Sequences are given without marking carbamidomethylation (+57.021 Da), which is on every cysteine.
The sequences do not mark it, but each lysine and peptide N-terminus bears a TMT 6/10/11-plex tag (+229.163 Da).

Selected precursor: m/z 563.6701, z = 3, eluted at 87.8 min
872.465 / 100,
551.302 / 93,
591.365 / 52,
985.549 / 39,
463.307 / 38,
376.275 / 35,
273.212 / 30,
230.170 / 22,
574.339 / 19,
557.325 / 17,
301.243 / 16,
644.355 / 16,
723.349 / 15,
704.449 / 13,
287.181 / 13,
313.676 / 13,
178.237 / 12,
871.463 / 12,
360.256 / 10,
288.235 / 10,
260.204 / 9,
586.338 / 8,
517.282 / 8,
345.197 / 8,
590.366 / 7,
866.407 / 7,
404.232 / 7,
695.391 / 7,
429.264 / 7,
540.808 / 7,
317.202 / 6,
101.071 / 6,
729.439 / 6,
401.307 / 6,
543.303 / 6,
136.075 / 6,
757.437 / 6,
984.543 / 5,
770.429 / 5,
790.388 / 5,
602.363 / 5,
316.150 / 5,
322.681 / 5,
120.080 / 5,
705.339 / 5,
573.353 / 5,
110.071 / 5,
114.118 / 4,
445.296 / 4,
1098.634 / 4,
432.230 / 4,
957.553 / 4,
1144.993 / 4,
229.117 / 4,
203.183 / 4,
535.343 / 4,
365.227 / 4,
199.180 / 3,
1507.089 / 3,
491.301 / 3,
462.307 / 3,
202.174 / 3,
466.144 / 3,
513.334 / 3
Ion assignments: 376.275 [y1 +K] | 463.307 [y2 +S] | 591.365 [y3 +Q] | 704.449 [y4 +I] | 429.264 [b2 +AQ] | 557.325 [b3 +Q] | 644.355 [b4 +S] | 757.437 [b5 +L] | 872.465 [b6 +D] | 985.549 [b7 +L] | 1098.634 [b8 +I] | 445.296 [y2-H2O] | 573.353 [y3-H2O] | 574.339 [y3-NH3] | 287.181 [y3-H2O++] | 273.212 [a1] | 729.439 [a5] | 957.553 [a7] | 229.117 [LD internal] | 316.150 [SLD internal] | 101.071 [imm(Q)] | 230.170 [cleaved tag]
ID: AQQSLDLIQSK
Assignment confidence: 0.99
Mods: only the fixed ones
Monoisotopic mass: 1687.9874 Da
Explained intensity: 55%
Cleavages seen: 9 of 10
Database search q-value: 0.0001
From protein: Ribosome receptor lysine/proline rich domain-containing protein (KTN1, A0ABI7YP03)
Location: 1263-1273
Order not fixed by the main ion series: A1-Q2

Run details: In terms of species, the sample is from Felis catus. Sample details: material: kidney medulla. The peptides come from proteins digested with trypsin. The experiment used Orbitrap Fusion Lumos as its mass spectrometer.